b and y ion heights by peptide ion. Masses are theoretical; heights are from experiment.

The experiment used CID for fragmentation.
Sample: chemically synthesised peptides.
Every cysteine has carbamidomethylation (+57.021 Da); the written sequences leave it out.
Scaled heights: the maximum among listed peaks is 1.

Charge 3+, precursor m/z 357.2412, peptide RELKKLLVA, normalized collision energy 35
1. mz: 189.123; ab: 0.080; annotation: y2
2. mz: 200.121; ab: 0.008; annotation: b3^2
3. mz: 264.169; ab: 0.011; annotation: b4^2
4. mz: 272.197; ab: 0.006; annotation: y5^2
5. mz: 286.151; ab: 0.522; annotation: b2
6. mz: 302.207; ab: 0.007; annotation: y3
7. mz: 336.244; ab: 0.049; annotation: y6^2
8. mz: 384.758; ab: 0.115; annotation: b6^2
9. mz: 392.786; ab: 1.000; annotation: y7^2
10. mz: 399.235; ab: 0.076; annotation: b3
11. mz: 415.292; ab: 0.007; annotation: y4
12. mz: 441.300; ab: 0.509; annotation: b7^2
13. mz: 457.308; ab: 0.004; annotation: y8^2
14. mz: 490.834; ab: 0.826; annotation: b8^2
15. mz: 527.330; ab: 0.062; annotation: b4
16. mz: 543.386; ab: 0.074; annotation: y5
17. mz: 655.425; ab: 0.010; annotation: b5
18. mz: 671.481; ab: 0.013; annotation: y6
19. mz: 768.509; ab: 0.005; annotation: b6

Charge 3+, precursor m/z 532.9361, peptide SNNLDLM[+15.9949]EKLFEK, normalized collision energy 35
1. mz: 202.082; ab: 0.129; annotation: b2
2. mz: 212.116; ab: 0.006; annotation: y3^2
3. mz: 268.658; ab: 0.005; annotation: y4^2
4. mz: 276.155; ab: 0.019; annotation: y2
5. mz: 316.125; ab: 0.039; annotation: b3
6. mz: 397.226; ab: 0.029; annotation: y6^2
7. mz: 423.224; ab: 0.036; annotation: y3
8. mz: 429.209; ab: 0.047; annotation: b4
9. mz: 470.744; ab: 0.070; annotation: y7^2
10. mz: 527.286; ab: 0.172; annotation: y8^2
11. mz: 531.250; ab: 0.002; annotation: b9^2
12. mz: 536.308; ab: 0.007; annotation: y4
13. mz: 544.236; ab: 0.029; annotation: b5
14. mz: 584.800; ab: 0.488; annotation: y9^2
15. mz: 587.792; ab: 0.008; annotation: b10^2
16. mz: 641.342; ab: 0.402; annotation: y10^2
17. mz: 657.320; ab: 0.022; annotation: b6
18. mz: 661.326; ab: 0.031; annotation: b11^2
19. mz: 664.403; ab: 0.012; annotation: y5
20. mz: 698.363; ab: 1.000; annotation: y11^2
21. mz: 725.848; ab: 0.033; annotation: b12^2
22. mz: 755.385; ab: 0.061; annotation: y12^2
23. mz: 793.445; ab: 0.012; annotation: y6
24. mz: 804.356; ab: 0.017; annotation: b7
25. mz: 933.398; ab: 0.001; annotation: b8
26. mz: 940.481; ab: 0.002; annotation: y7
27. mz: 1053.565; ab: 0.003; annotation: y8
28. mz: 1168.592; ab: 0.001; annotation: y9

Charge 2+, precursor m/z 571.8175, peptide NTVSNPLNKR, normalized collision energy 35
1. mz: 175.119; ab: 0.055; annotation: y1
2. mz: 216.098; ab: 0.118; annotation: b2
3. mz: 303.214; ab: 0.028; annotation: y2
4. mz: 314.200; ab: 0.025; annotation: y5^2
5. mz: 315.166; ab: 0.099; annotation: b3
6. mz: 371.222; ab: 0.022; annotation: y6^2
7. mz: 402.198; ab: 0.032; annotation: b4
8. mz: 414.738; ab: 0.055; annotation: y7^2
9. mz: 417.257; ab: 0.063; annotation: y3
10. mz: 464.272; ab: 0.405; annotation: y8^2
11. mz: 484.762; ab: 0.042; annotation: b9^2
12. mz: 514.796; ab: 1.000; annotation: y9^2
13. mz: 516.241; ab: 0.042; annotation: b5
14. mz: 530.341; ab: 0.048; annotation: y4
15. mz: 613.294; ab: 0.008; annotation: b6
16. mz: 627.394; ab: 0.479; annotation: y5
17. mz: 726.378; ab: 0.025; annotation: b7
18. mz: 741.437; ab: 0.230; annotation: y6
19. mz: 828.469; ab: 0.822; annotation: y7
20. mz: 840.421; ab: 0.012; annotation: b8
21. mz: 927.537; ab: 0.225; annotation: y8
22. mz: 968.516; ab: 0.025; annotation: b9
23. mz: 1028.585; ab: 0.005; annotation: y9

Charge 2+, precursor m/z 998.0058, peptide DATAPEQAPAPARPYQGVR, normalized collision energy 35
1. mz: 288.119; ab: 0.001; annotation: b3
2. mz: 331.209; ab: 0.015; annotation: y3
3. mz: 359.156; ab: 0.006; annotation: b4
4. mz: 456.209; ab: 0.009; annotation: b5
5. mz: 459.267; ab: 0.029; annotation: y4
6. mz: 522.291; ab: 0.032; annotation: y9^2
7. mz: 606.336; ab: 0.165; annotation: y11^2
8. mz: 622.331; ab: 0.013; annotation: y5
9. mz: 687.344; ab: 0.010; annotation: b14^2
10. mz: 705.884; ab: 1.000; annotation: y13^2
11. mz: 713.310; ab: 0.028; annotation: b7
12. mz: 719.383; ab: 0.362; annotation: y6
13. mz: 768.876; ab: 0.016; annotation: b15^2
14. mz: 770.405; ab: 0.022; annotation: y14^2
15. mz: 784.347; ab: 0.062; annotation: b8
16. mz: 818.931; ab: 0.392; annotation: y15^2
17. mz: 832.905; ab: 0.007; annotation: b16^2
18. mz: 854.450; ab: 0.220; annotation: y16^2
19. mz: 875.485; ab: 0.031; annotation: y7
20. mz: 910.950; ab: 0.016; annotation: b18^2
21. mz: 946.522; ab: 0.017; annotation: y8
22. mz: 952.437; ab: 0.038; annotation: b10
23. mz: 1043.574; ab: 0.085; annotation: y9
24. mz: 1049.490; ab: 0.002; annotation: b11
25. mz: 1114.612; ab: 0.006; annotation: y10
26. mz: 1120.527; ab: 0.009; annotation: b12
27. mz: 1211.664; ab: 0.105; annotation: y11
28. mz: 1276.628; ab: 0.176; annotation: b13
29. mz: 1282.702; ab: 0.027; annotation: y12
30. mz: 1373.681; ab: 0.004; annotation: b14
31. mz: 1410.760; ab: 0.004; annotation: y13
32. mz: 1536.744; ab: 0.036; annotation: b15
33. mz: 1539.803; ab: 0.003; annotation: y14
34. mz: 1636.855; ab: 0.023; annotation: y15
35. mz: 1664.803; ab: 0.047; annotation: b16
36. mz: 1707.893; ab: 0.004; annotation: y16
37. mz: 1820.893; ab: 0.141; annotation: b18

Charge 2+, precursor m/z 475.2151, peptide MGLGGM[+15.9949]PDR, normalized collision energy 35
1. mz: 175.119; ab: 0.247; annotation: y1
2. mz: 189.069; ab: 0.184; annotation: b2
3. mz: 290.146; ab: 0.047; annotation: y2
4. mz: 296.131; ab: 0.033; annotation: y5^2
5. mz: 302.153; ab: 0.269; annotation: b3
6. mz: 359.175; ab: 0.235; annotation: b4
7. mz: 381.184; ab: 0.638; annotation: y7^2
8. mz: 387.199; ab: 0.379; annotation: y3
9. mz: 409.695; ab: 0.308; annotation: y8^2
10. mz: 416.196; ab: 0.099; annotation: b5
11. mz: 534.234; ab: 0.118; annotation: y4
12. mz: 563.232; ab: 0.172; annotation: b6
13. mz: 591.255; ab: 0.354; annotation: y5
14. mz: 648.277; ab: 1.000; annotation: y6
15. mz: 660.284; ab: 0.058; annotation: b7
16. mz: 761.361; ab: 0.130; annotation: y7
17. mz: 775.311; ab: 0.164; annotation: b8
18. mz: 818.383; ab: 0.217; annotation: y8